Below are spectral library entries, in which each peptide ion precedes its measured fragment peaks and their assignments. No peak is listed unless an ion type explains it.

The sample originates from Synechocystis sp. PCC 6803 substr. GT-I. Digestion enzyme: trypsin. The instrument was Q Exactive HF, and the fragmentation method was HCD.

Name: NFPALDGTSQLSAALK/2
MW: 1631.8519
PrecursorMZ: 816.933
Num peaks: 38
120.081 246 imm. F
129.102 54 y1-H2O
130.086 40 y1-NH3
141.102 273 int(PA-CO)
147.113 162 y1
169.097 590 int(PA)
201.124 41 int(LS)
229.118 52 int(LD)
234.124 927 a2
260.197 95 y2
262.118 243 b2
282.181 195 int(PAL)
300.156 44 int(ALD)
331.234 70 y3
342.145 21 b3-NH3
359.172 136 b3
397.208 317 int(PALD)
402.271 70 y4
413.180 67 b4-NH3
430.208 48 b4
489.302 134 y5
515.298 44 a5
543.293 45 b5
602.333 55 y12^2+
602.388 94 y6
677.372 162 y14-H2O^2+
686.377 999 y14^2+
730.444 64 y7
759.910 78 y15^2+
918.527 79 y9
975.546 467 y10
1072.563 41 y11-H2O
1073.557 47 y11-H2O isotope
1090.573 633 y11
1203.656 419 y12
1274.695 206 y13
1353.735 39 y14-H2O
1371.748 569 y14
Posterior probability: 99%